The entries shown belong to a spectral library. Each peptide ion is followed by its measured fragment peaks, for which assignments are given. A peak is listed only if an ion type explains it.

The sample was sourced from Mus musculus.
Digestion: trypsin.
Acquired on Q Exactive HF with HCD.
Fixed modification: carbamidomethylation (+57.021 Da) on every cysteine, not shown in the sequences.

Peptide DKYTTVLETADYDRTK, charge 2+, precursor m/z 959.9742
m/z 226.12 intensiteit 19 b2-H2O
m/z 244.13 intensiteit 22 b2
m/z 389.18 intensiteit 19 b3-H2O
m/z 404.26 intensiteit 20 y3
m/z 407.19 intensiteit 20 b3
m/z 682.35 intensiteit 35 y5
m/z 690.34 intensiteit 11 b6-H2O
m/z 708.35 intensiteit 21 b6
m/z 797.38 intensiteit 11 y6
m/z 803.43 intensiteit 10 b7-H2O
m/z 821.44 intensiteit 10 b7
m/z 838.41 intensiteit 23 y14++
m/z 868.41 intensiteit 23 y7
m/z 902.46 intensiteit 10 y15++
m/z 902.96 intensiteit 16 y15++ isotope
m/z 950.96 intensiteit 21 parent-H2O++
m/z 969.46 intensiteit 47 y8
m/z 1080.49 intensiteit 10 y9-H2O
m/z 1098.50 intensiteit 65 y9
m/z 1211.58 intensiteit 100 y10
m/z 1310.64 intensiteit 36 y11
m/z 1411.70 intensiteit 42 y12
m/z 1512.75 intensiteit 41 y13
Estimated confidence: high

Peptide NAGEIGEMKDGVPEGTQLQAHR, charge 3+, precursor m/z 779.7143
m/z 169.06 intensiteit 7 b2-NH3
m/z 175.12 intensiteit 19 y1
m/z 186.09 intensiteit 35 b2
m/z 199.11 intensiteit 9 int. PE-CO
m/z 227.10 intensiteit 8 int. PE
m/z 243.11 intensiteit 12 b3
m/z 258.11 intensiteit 8 int. AGE
m/z 260.14 intensiteit 4 int. MK
m/z 300.15 intensiteit 6 int. GEI
m/z 312.18 intensiteit 9 y2
m/z 313.19 intensiteit 8 int. LQA
m/z 344.15 intensiteit 6 a4
m/z 355.12 intensiteit 6 b4-NH3
m/z 372.15 intensiteit 27 b4
m/z 383.21 intensiteit 13 y3
m/z 455.74 intensiteit 5 y8++
m/z 485.23 intensiteit 5 b5
m/z 511.28 intensiteit 16 y4
m/z 559.79 intensiteit 9 y10-H2O++
m/z 560.29 intensiteit 10 y10-H2O++ isotope
m/z 568.79 intensiteit 55 y10++
m/z 624.36 intensiteit 15 y5
m/z 671.30 intensiteit 5 b7
m/z 752.41 intensiteit 14 y6
m/z 853.46 intensiteit 7 y7
m/z 910.49 intensiteit 31 y8
m/z 926.95 intensiteit 15 y17++
m/z 969.46 intensiteit 6 b19-NH3++
m/z 983.49 intensiteit 8 y18++
m/z 1039.53 intensiteit 13 y9
m/z 1076.52 intensiteit 13 y20++
m/z 1102.48 intensiteit 13 b11
m/z 1136.58 intensiteit 100 y10
m/z 1173.56 intensiteit 6 a12
m/z 1183.55 intensiteit 6 b12-H2O
m/z 1184.53 intensiteit 6 b12-NH3
m/z 1201.55 intensiteit 25 b12
m/z 1292.68 intensiteit 10 y12
m/z 1407.69 intensiteit 10 y13
Estimated confidence: high

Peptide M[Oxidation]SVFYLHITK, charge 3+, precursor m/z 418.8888
m/z 110.07 intensiteit 18 immonium H
m/z 120.08 intensiteit 100 immonium F
m/z 129.10 intensiteit 52 y1-H2O
m/z 130.09 intensiteit 16 y1-NH3
m/z 136.08 intensiteit 48 immonium Y
m/z 147.11 intensiteit 25 y1
m/z 248.16 intensiteit 11 y2
m/z 249.65 intensiteit 8 y4++
m/z 361.24 intensiteit 10 y3
m/z 364.23 intensiteit 6 int. LHI
m/z 387.73 intensiteit 10 y6++
m/z 414.21 intensiteit 9 int. YLH
m/z 461.26 intensiteit 23 y7++
m/z 498.30 intensiteit 21 y4
m/z 561.28 intensiteit 6 int. FYLH
m/z 611.39 intensiteit 27 y5
m/z 774.45 intensiteit 22 y6
m/z 921.52 intensiteit 11 y7
Estimated confidence: high

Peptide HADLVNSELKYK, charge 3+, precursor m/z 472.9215
m/z 102.06 intensiteit 13 immonium E
m/z 110.07 intensiteit 50 immonium H
m/z 129.10 intensiteit 78 y1-H2O
m/z 130.09 intensiteit 26 y1-NH3
m/z 136.08 intensiteit 45 immonium Y
m/z 147.11 intensiteit 38 y1
m/z 209.10 intensiteit 20 b2
m/z 300.15 intensiteit 9 int. ADL
m/z 310.18 intensiteit 23 y2
m/z 324.13 intensiteit 34 b3
m/z 409.22 intensiteit 17 a4
m/z 437.21 intensiteit 100 b4
m/z 438.27 intensiteit 13 y3
m/z 536.28 intensiteit 38 b5
m/z 551.36 intensiteit 27 y4
m/z 650.33 intensiteit 12 b6
m/z 680.39 intensiteit 11 y5
m/z 767.43 intensiteit 22 y6
m/z 864.45 intensiteit 12 y7-NH3
m/z 881.47 intensiteit 19 y7
Estimated confidence: high